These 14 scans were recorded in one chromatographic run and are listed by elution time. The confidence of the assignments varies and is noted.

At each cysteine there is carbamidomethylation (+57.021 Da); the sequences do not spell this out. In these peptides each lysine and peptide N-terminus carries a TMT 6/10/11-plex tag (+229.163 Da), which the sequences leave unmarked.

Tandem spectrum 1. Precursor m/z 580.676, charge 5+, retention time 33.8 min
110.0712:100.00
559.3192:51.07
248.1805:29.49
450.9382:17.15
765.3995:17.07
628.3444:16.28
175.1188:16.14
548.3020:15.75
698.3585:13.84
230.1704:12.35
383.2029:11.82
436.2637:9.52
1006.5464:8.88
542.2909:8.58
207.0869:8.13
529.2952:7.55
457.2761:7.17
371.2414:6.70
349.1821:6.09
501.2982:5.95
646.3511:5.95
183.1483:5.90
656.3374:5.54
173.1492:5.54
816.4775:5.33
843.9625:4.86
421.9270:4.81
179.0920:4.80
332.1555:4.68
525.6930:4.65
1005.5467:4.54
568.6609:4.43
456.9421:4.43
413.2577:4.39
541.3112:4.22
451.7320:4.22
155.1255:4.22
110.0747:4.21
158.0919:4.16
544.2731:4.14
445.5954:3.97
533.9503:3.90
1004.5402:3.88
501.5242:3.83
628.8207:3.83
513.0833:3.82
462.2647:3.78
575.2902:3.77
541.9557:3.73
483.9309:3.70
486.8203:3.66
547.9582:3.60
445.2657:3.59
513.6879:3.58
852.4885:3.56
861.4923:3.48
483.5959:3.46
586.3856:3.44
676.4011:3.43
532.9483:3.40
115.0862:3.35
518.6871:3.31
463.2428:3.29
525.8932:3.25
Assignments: {"y1 +R": 175.1188, "y3 +SS": 349.1821, "y4 +I": 462.2647, "y5 +P": 559.3192, "b2 +RD": 501.2982, "b5+++ +KPR": 371.2414, "y1-NH3": 158.0919, "y3-NH3": 332.1555, "y5-H2O": 541.3112, "y5-NH3": 542.2909, "y6-H3PO4": 628.3444, "y7-H3PO4": 765.3995, "y7-H3PO4++": 383.2029, "y8-H3PO4++": 451.7320, "y10-H3PO4++": 544.2731, "immonium H": 110.0712, "intact tag": 230.1704}
Candidate: RDKPRS(ph)TS(ph)PAGQHHS(ph)PISSR (confidence 0.45); or RDKPRST(ph)S(ph)PAGQHHS(ph)PISSR (confidence 0.35); or RDKPRS(ph)T(ph)SPAGQHHS(ph)PISSR (confidence 0.10)
The doubt is over which residue is modified.

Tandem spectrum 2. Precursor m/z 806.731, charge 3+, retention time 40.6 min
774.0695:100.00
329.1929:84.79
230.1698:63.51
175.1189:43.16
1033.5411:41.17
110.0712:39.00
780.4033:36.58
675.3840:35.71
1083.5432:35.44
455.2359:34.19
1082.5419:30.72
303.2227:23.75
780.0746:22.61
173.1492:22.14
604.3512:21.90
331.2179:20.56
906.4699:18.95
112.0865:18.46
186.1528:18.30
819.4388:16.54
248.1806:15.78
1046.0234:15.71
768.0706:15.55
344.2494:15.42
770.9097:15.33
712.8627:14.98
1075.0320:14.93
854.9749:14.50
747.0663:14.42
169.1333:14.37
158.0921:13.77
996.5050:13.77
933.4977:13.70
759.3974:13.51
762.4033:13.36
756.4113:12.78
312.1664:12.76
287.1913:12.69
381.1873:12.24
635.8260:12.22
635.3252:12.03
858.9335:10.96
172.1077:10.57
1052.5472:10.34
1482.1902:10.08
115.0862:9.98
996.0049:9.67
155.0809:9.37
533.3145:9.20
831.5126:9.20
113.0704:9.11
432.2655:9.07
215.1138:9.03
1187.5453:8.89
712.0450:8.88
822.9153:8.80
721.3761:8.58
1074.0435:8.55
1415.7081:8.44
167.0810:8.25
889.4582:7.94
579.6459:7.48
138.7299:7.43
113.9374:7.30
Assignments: {"y1 +R": 175.1189, "y3 +PG": 329.1929, "b1 +T": 331.2179, "b2 +T": 432.2655, "b3 +T": 533.3145, "b4 +A": 604.3512, "b5 +A": 675.3840, "b7 +GS": 819.4388, "b8 +S": 906.4699, "y1-NH3": 158.0921, "y2-NH3": 215.1138, "y3-NH3": 312.1664, "y5-H3PO4": 455.2359, "y8-H3PO4": 780.4033, "y11-H3PO4": 1033.5411, "y17-H3PO4++": 822.9153, "b11-NH3++": 635.3252, "b19-H3PO4++": 996.0049, "a1": 303.2227, "int(PG)": 155.0809, "immonium H": 110.0712, "immonium R-NH3": 112.0865, "intact tag": 230.1698, "b11-NH3++ isotope": 635.8260, "b19-H3PO4++ isotope": 996.5050}
Candidate: TTTAAGSSHSRPGVPVEGS(ph)PGR with an M+1 precursor (confidence 0.95)

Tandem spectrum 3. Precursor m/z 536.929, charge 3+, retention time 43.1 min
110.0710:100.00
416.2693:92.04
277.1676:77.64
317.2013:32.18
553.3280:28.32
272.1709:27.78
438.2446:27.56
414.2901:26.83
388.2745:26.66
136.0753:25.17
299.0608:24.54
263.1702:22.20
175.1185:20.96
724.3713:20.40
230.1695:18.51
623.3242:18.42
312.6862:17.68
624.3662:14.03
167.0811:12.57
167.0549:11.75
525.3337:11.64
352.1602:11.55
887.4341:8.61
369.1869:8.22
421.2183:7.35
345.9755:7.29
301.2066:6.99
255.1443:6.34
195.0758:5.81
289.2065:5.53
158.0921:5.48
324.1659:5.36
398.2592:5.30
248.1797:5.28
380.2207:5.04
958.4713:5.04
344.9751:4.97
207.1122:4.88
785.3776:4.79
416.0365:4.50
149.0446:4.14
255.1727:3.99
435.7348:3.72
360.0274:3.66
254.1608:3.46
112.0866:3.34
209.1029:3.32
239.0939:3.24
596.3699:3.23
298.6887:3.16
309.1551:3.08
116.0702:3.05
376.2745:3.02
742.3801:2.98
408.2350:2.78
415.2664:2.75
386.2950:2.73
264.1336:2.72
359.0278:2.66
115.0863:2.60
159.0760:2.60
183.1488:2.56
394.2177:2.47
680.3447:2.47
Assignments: {"y1 +R": 175.1185, "y2 +P": 272.1709, "b1 +S": 317.2013, "b2 +V": 416.2693, "b3 +H": 553.3280, "b3++": 277.1676, "b4 +A": 624.3662, "b4++": 312.6862, "b5++ +Y": 394.2177, "y1-NH3": 158.0921, "y2-H2O": 254.1608, "y2-NH3": 255.1443, "y4-H3PO4": 438.2446, "y6-H3PO4": 623.3242, "y7-H3PO4": 724.3713, "y8-H3PO4": 887.4341, "y9-H3PO4": 958.4713, "b2-H2O": 398.2592, "b6-H2O++": 435.7348, "a1": 289.2065, "a2": 388.2745, "a3": 525.3337, "a4": 596.3699, "int(TG)": 159.0760, "int(HA)": 209.1029, "immonium H": 110.0710, "immonium R-NH3": 112.0866, "immonium Y": 136.0753, "intact tag": 230.1695}
Candidate: SVHAYTGQPS(ph)PR (confidence 0.99)

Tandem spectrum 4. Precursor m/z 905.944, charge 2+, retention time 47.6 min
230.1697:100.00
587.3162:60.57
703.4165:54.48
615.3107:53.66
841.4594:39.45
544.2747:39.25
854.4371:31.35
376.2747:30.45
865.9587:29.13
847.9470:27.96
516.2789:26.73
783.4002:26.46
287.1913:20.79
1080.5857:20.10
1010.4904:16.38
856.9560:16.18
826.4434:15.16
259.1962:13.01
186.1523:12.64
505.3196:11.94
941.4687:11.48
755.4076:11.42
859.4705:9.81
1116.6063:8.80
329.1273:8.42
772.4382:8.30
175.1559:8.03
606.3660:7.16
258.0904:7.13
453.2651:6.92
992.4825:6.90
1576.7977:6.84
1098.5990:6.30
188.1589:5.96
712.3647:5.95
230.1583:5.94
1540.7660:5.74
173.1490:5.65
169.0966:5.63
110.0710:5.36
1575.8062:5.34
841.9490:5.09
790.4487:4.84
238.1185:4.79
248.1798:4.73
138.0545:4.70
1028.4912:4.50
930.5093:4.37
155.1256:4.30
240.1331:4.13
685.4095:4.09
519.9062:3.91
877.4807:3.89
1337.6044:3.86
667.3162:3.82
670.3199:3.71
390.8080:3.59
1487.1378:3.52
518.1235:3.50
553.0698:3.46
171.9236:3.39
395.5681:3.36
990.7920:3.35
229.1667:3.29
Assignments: {"y1 +K": 376.2747, "y2 +Q(deam)": 505.3196, "b1 +G": 287.1913, "b3 +PC": 544.2747, "b4 +A": 615.3107, "b5 +P": 712.3647, "b6 +A": 783.4002, "b7 +A": 854.4371, "b8 +S": 941.4687, "b9 +S": 1028.4912, "y4-H3PO4": 685.4095, "y5-H3PO4": 772.4382, "y6-H3PO4": 859.4705, "y7-H3PO4": 930.5093, "y9-H3PO4": 1098.5990, "b9-H2O": 1010.4904, "a1": 259.1962, "a3": 516.2789, "a4": 587.3162, "a6": 755.4076, "a7": 826.4434, "parent-H3PO4++": 856.9560, "int(APA)": 240.1331, "int(PCA)": 329.1273, "intact tag": 230.1697}
Candidate: GPCAPAASSPT(ph)Q(deam)K (confidence 0.90)

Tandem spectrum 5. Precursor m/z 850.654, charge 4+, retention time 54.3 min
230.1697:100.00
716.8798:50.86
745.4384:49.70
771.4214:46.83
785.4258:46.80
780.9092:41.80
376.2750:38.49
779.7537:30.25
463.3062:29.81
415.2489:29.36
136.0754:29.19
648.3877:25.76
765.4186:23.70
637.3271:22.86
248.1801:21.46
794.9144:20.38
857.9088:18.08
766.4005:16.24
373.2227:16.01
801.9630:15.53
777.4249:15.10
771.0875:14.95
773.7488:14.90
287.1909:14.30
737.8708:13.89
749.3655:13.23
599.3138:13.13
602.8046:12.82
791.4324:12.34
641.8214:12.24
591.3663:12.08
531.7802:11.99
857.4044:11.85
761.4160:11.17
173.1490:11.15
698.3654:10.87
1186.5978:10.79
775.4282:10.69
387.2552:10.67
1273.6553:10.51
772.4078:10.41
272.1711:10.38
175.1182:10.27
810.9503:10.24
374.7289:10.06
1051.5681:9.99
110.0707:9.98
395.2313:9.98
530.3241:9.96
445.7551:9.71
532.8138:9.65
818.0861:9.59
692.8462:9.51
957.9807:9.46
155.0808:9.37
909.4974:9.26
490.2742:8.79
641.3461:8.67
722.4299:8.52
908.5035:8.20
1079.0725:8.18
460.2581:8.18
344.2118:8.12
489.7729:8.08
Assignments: {"y1 +K": 376.2750, "y4++ +SER": 374.7289, "y6++ +TE": 489.7729, "b8++": 531.7802, "b10++ +YG": 641.8214, "b12++ +TN": 749.3655, "b14++ +SE": 857.4044, "y9-H3PO4": 1273.6553, "y9-H3PO4++": 637.3271, "y11-H3PO4++": 737.8708, "immonium Y": 136.0754, "intact tag": 230.1697, "y6++ isotope": 490.2742, "b14++ isotope": 857.9088}
Candidate: RGPNYTSGYGTNSELSNPS(ph)ETESERK with an M+1 precursor (confidence 0.70); or RGPNYTSGYGTNSELSNPSET(ph)ESERK with an M+1 precursor (confidence 0.05); or RGPNYTSGYGTNSELS(ph)NPSETESERK with an M+1 precursor (confidence 0.05)
The doubt is over which residue is modified.

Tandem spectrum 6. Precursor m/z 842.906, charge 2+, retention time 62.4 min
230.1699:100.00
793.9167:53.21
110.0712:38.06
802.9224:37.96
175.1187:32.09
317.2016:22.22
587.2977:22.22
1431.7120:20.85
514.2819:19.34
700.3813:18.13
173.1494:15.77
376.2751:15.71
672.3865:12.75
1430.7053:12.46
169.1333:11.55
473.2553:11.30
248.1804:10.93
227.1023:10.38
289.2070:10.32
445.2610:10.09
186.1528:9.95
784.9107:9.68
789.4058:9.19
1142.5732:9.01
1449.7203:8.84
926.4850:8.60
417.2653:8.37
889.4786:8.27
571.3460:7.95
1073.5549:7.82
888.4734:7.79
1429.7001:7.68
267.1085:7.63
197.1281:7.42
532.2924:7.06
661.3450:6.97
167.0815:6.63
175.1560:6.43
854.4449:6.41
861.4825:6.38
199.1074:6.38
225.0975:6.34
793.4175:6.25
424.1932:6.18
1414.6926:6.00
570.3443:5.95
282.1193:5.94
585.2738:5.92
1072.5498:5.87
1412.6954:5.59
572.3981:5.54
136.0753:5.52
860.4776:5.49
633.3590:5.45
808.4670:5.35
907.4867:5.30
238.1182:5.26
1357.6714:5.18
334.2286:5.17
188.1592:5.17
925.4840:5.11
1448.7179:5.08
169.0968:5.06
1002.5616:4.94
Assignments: {"y1 +R": 175.1187, "y5": 585.2738, "y8 +GVL": 854.4449, "y9 +A": 925.4840, "y10 +F": 1072.5498, "b1 +S": 317.2016, "b2 +Q": 445.2610, "y3-NH3": 424.1932, "b3-H3PO4": 514.2819, "b4-H3PO4": 661.3450, "b6-H3PO4": 789.4058, "b7-H3PO4": 888.4734, "a1": 289.2070, "a2": 417.2653, "parent-H3PO4++": 793.4175, "int(GSH)": 282.1193, "immonium H": 110.0712, "intact tag": 230.1699, "parent-H3PO4++ isotope": 793.9167, "b7-H3PO4 isotope": 889.4786, "y9 isotope": 926.4850, "y10 isotope": 1073.5549}
Candidate: SQS(ph)FAGVLGSHER with an M+1 precursor (confidence 0.99)

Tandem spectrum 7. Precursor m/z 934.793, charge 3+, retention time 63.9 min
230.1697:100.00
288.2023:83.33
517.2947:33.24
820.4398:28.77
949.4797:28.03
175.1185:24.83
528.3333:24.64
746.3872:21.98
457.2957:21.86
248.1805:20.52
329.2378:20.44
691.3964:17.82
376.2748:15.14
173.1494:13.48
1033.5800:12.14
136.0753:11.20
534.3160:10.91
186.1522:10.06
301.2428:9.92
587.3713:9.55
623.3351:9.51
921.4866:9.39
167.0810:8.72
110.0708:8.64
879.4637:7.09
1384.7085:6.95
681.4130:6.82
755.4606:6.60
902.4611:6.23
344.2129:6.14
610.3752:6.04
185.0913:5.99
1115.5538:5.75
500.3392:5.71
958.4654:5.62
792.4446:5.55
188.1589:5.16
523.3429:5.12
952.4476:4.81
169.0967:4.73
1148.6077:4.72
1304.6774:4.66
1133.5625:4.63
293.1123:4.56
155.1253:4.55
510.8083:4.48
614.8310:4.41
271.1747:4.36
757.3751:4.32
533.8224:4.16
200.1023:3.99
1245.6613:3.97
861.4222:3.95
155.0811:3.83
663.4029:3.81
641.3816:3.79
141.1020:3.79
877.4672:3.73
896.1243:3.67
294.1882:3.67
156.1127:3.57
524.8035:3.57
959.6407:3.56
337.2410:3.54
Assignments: {"y1 +R": 175.1185, "y2 +L": 288.2023, "y7": 1033.5800, "y7++": 517.2947, "y8 +N(deam)": 1148.6077, "y9 +P": 1245.6613, "y9++": 623.3351, "b1 +V": 329.2378, "b2 +Q": 457.2957, "b3 +A": 528.3333, "b4 +Y": 691.3964, "b5 +E": 820.4398, "b6 +E": 949.4797, "b8 +PS": 1133.5625, "y2-NH3": 271.1747, "b8-H2O": 1115.5538, "a1": 301.2428, "a3": 500.3392, "a4": 663.4029, "a5": 792.4446, "a6": 921.4866, "int(PS-H2O)": 167.0810, "int(PS)": 185.0913, "int(QA)": 200.1023, "int(YE)": 293.1123, "immonium Y": 136.0753, "intact tag": 230.1697}
Candidate: VQAYEEPSVAS(ph)SPN(deam)GKESDLR (confidence 0.90)

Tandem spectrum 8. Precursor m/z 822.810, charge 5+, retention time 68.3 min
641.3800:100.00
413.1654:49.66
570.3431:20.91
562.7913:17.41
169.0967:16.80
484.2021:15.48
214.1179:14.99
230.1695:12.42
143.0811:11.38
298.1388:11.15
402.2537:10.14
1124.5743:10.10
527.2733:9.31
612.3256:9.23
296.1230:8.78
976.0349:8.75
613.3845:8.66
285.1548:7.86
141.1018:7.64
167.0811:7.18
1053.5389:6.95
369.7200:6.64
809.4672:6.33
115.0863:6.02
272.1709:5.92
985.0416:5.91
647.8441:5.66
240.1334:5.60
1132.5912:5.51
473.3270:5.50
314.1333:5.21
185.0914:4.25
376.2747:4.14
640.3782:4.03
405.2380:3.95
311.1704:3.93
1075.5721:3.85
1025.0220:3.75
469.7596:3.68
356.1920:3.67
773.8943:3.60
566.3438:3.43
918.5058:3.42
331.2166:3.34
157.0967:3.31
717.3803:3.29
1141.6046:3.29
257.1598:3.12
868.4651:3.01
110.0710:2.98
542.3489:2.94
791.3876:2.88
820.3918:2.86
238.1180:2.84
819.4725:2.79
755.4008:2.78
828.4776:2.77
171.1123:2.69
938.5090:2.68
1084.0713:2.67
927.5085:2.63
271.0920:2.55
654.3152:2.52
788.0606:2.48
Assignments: {"b1 +T": 331.2166, "b2 +A": 402.2537, "b4 +PA": 570.3431, "b5 +A": 641.3800, "b7 +PA": 809.4672, "b8 +E": 938.5090, "b9 +D": 1053.5389, "b10 +A": 1124.5743, "y8-H3PO4++": 566.3438, "y13-H3PO4++": 868.4651, "y16-H3PO4++": 1025.0220, "a4": 542.3489, "a5": 613.3845, "int(AAA)": 214.1179, "int(APA)": 240.1334, "int(AAAA)": 285.1548, "int(PSE-H2O)": 296.1230, "int(PAE)": 298.1388, "int(APAA)": 311.1704, "int(PSE)": 314.1333, "int(PAED)": 413.1654, "int(PAEDA)": 484.2021, "int(PSEPSR)": 654.3152, "intact tag": 230.1695}
Candidate: TAPAAPAEDAVAAAAAAPSEPSEPSRPS(ph)PQPKPRT(ph)P with an M+1 precursor (confidence 0.35); or TAPAAPAEDAVAAAAAAPS(ph)EPSEPSRPSPQPKPRT(ph)P with an M+1 precursor (confidence 0.20); or TAPAAPAEDAVAAAAAAPSEPS(ph)EPSRPSPQPKPRT(ph)P with an M+1 precursor (confidence 0.10); or TAPAAPAEDAVAAAAAAPSEPSEPS(ph)RPSPQPKPRT(ph)P with an M+1 precursor (confidence 0.05)
The doubt is over which residue is modified.

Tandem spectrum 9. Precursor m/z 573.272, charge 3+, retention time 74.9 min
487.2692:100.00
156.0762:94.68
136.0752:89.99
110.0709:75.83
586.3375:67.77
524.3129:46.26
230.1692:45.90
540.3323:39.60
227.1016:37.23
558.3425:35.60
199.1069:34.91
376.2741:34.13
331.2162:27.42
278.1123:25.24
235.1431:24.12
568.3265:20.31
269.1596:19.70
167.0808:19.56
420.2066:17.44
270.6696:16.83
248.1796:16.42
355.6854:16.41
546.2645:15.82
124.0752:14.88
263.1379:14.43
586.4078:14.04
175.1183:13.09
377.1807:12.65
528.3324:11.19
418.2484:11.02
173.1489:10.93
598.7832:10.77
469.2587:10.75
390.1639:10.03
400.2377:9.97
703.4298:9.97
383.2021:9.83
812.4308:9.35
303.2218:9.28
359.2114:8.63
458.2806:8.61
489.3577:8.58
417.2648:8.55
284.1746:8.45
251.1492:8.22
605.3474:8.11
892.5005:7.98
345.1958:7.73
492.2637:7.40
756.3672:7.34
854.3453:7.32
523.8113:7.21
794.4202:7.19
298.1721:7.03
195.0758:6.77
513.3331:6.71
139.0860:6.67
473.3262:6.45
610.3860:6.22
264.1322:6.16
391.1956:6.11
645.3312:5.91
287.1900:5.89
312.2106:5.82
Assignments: {"y1 +H": 156.0762, "y2 +L": 269.1596, "y3 +N": 383.2021, "y4 +Y": 546.2645, "y5 +V": 645.3312, "b1 +T": 331.2162, "b2 +S": 418.2484, "y2-H2O": 251.1492, "b2-H2O": 400.2377, "b3-H3PO4": 487.2692, "b4-H3PO4": 586.3375, "b6-H3PO4": 812.4308, "a1": 303.2218, "int(PE-CO)": 199.1069, "int(PE)": 227.1016, "int(YV-CO)": 235.1431, "int(YV)": 263.1379, "int(YN)": 278.1123, "int(VYN)": 377.1807, "int(PEY)": 390.1639, "int(YNL)": 391.1956, "immonium H": 110.0709, "immonium Y": 136.0752, "intact tag": 230.1692}
Candidate: TSS(ph)VPEYVYNLH (confidence 0.90)

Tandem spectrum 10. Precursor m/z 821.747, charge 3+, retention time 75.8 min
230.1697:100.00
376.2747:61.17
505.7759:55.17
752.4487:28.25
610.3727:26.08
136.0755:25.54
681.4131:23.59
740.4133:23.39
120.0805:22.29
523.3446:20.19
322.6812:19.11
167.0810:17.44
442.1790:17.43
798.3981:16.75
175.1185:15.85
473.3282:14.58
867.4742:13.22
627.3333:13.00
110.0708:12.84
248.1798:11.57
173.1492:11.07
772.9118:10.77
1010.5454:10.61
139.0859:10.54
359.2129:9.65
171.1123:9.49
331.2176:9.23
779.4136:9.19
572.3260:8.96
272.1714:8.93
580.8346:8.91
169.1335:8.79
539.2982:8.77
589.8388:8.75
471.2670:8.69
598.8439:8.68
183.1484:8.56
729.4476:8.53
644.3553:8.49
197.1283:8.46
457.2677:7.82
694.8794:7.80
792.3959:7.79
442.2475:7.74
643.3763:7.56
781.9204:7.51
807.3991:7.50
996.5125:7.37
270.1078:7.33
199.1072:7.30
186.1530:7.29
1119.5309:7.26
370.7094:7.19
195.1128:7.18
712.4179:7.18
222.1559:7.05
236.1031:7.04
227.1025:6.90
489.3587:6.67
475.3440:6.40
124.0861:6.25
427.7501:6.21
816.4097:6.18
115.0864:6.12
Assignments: {"y1 +K": 376.2747, "y2 +F": 523.3446, "y3 +S": 610.3727, "y4 +A": 681.4131, "y5 +A": 752.4487, "y6 +D": 867.4742, "y7 +E": 996.5125, "b1 +E": 359.2129, "b3 +ER": 644.3553, "b3++": 322.6812, "b5++ +LP": 427.7501, "b6++ +S": 471.2670, "b3-NH3": 627.3333, "b4-NH3": 740.4133, "b4-NH3++": 370.7094, "b7-H3PO4": 1010.5454, "b7-H3PO4++": 505.7759, "b12-H3PO4++": 807.3991, "a1": 331.2176, "int(PV-CO)": 169.1335, "int(PV)": 197.1283, "immonium F": 120.0805, "immonium Y": 136.0755, "intact tag": 230.1697}
Candidate: EERLPSS(ph)PVYEDAASFK (confidence 0.95)

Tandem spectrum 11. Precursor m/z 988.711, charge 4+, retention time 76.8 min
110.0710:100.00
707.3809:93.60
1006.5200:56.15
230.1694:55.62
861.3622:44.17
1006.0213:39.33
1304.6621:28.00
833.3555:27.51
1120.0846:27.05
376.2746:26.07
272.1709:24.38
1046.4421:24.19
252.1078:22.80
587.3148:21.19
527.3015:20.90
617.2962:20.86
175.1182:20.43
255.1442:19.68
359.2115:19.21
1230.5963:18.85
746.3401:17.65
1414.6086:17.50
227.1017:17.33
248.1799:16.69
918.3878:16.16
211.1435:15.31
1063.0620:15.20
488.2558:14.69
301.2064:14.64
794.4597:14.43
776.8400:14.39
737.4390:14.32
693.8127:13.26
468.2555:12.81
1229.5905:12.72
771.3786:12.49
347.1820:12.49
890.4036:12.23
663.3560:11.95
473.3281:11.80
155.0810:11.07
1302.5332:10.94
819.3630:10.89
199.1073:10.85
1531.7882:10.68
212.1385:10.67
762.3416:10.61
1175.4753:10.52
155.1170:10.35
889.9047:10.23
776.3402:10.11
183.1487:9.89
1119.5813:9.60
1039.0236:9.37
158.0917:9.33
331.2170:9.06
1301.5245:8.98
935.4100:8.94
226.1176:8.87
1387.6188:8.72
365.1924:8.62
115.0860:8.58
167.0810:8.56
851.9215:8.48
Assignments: {"y1 +R": 175.1182, "y2 +P": 272.1709, "y7": 771.3786, "b1 +E": 359.2115, "b2 +E": 488.2558, "b3 +E": 617.2962, "b4 +E": 746.3401, "b5 +D": 861.3622, "b6 +G": 918.3878, "b7 +Q": 1046.4421, "b8 +E": 1175.4753, "y1-NH3": 158.0917, "y2-NH3": 255.1442, "y7-CH4SO": 707.3809, "y11-CH4SO": 1229.5905, "b10-H3PO4": 1301.5245, "b11-H3PO4": 1414.6086, "b12-H3PO4++": 776.3402, "b13-H3PO4++": 833.3555, "b14-H3PO4++": 889.9047, "a1": 331.2170, "int(IHN)": 365.1924, "immonium H": 110.0710, "intact tag": 230.1694, "b12-H3PO4++ isotope": 776.8400, "b14-H3PO4++ isotope": 890.4036, "y11-CH4SO isotope": 1230.5963, "b10-H3PO4 isotope": 1302.5332}
Candidate: EEEEDGQEGS(ph)IHNLPLVTSQRPFYDGPM(ox)PTPR with an M+1 precursor (confidence 0.70); or EEEEDGQEGSIHNLPLVTSQRPFY(ph)DGPM(ox)PTPR with an M+1 precursor (confidence 0.10)
The doubt is over which residue is modified.

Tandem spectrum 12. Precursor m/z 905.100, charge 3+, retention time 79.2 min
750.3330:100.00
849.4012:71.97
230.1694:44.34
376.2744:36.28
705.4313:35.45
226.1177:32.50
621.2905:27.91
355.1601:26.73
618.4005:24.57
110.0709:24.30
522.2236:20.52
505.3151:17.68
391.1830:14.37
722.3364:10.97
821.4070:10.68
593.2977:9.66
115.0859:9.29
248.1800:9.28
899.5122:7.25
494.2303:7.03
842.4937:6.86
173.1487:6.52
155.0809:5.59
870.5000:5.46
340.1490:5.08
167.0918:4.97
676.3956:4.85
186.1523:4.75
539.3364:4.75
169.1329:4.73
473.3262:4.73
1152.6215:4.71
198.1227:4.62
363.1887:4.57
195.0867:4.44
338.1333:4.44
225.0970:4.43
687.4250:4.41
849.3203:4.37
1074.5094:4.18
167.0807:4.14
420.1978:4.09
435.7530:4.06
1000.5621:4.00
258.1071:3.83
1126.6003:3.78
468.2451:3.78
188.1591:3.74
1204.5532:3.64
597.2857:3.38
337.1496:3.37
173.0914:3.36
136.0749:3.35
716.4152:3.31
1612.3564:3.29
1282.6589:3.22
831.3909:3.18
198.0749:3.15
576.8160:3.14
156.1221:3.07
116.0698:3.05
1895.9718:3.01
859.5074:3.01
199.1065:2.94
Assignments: {"y1 +K": 376.2744, "y2 +E": 505.3151, "y3 +L": 618.4005, "y4 +S": 705.4313, "y5 +H": 842.4937, "y6 +G": 899.5122, "y7 +T": 1000.5621, "b7": 1074.5094, "y4-H2O": 687.4250, "immonium H": 110.0709, "intact tag": 230.1694}
Candidate: CMVEVPQ(deam)ELET(ph)STGHSLEK (confidence 0.45); or CMVEVPQELETS(ph)TGHSLEK with an M+1 precursor (confidence 0.25); or CMVEVPQELET(ph)STGHSLEK with an M+1 precursor (confidence 0.20)

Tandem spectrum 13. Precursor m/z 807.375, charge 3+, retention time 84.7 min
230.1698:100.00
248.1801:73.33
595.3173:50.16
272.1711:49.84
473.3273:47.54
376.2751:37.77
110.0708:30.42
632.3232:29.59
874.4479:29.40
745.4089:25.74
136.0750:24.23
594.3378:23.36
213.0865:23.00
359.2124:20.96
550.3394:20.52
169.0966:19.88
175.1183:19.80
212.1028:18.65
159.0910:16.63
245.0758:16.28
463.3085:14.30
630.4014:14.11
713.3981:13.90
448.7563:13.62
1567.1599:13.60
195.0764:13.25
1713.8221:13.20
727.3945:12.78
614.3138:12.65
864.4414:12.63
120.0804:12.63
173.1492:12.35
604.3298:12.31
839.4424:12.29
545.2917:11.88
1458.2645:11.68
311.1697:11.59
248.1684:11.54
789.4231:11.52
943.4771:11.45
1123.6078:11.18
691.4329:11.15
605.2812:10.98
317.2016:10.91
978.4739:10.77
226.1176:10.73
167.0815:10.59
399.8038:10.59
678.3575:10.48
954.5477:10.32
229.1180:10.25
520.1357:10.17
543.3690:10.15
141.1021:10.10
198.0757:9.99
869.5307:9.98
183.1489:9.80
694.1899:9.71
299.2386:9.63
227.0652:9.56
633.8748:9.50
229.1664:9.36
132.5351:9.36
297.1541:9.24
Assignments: {"y1 +R": 175.1183, "y2 +P": 272.1711, "y5 +PPQ": 594.3378, "b1 +E": 359.2124, "b2 +W": 545.2917, "b3 +S": 632.3232, "b4 +L": 745.4089, "b5 +E": 874.4479, "y6-NH3": 678.3575, "y7-NH3": 864.4414, "y8-NH3": 978.4739, "b3-H2O": 614.3138, "b4-H2O": 727.3945, "b6-H2O": 943.4771, "a3": 604.3298, "int(PAQ)": 297.1541, "immonium W": 159.0910, "intact tag": 230.1698}
Candidate: EWSLESS(ph)PAQNWTPPQPR with an M+1 precursor (confidence 0.60); or EWSLES(ph)SPAQNWTPPQPR with an M+1 precursor (confidence 0.15); or EWSLES(ph)SPAQNWTPPQ(deam)PR (confidence 0.05)

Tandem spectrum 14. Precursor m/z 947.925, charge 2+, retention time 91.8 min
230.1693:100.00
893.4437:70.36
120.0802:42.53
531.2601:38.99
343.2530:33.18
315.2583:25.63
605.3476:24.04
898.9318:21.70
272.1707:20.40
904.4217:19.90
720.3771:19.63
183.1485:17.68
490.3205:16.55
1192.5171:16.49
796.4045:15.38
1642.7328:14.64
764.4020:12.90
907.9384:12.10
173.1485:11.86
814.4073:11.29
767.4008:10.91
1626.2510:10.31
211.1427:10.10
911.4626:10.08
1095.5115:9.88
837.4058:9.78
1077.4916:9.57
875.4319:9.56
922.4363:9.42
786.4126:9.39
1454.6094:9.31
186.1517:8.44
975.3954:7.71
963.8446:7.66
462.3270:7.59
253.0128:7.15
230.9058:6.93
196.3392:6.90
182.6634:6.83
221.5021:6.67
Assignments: {"y8": 764.4020, "y9 +E": 893.4437, "b1 +L": 343.2530, "b2 +F": 490.3205, "b3 +D": 605.3476, "b4 +D": 720.3771, "y9-H2O": 875.4319, "y11-H3PO4": 1077.4916, "y12-H3PO4": 1192.5171, "y14-H3PO4": 1454.6094, "b6-H3PO4": 904.4217, "a1": 315.2583, "a2": 462.3270, "parent-H3PO4++": 898.9318, "immonium F": 120.0802, "intact tag": 230.1693}
Candidate: LFDDS(ph)DERGTLGGFG (confidence 0.90)

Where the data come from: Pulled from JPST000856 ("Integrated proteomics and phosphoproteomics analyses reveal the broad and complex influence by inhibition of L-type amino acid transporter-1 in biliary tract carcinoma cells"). Sample from Homo sapiens. Sample details: strain: HuCCT1; material: biliary tract cancer cells; extract: IMAC phosphopeptide enrichment. The proteins underwent trypsin digestion. For these measurements the instrument was Q Exactive.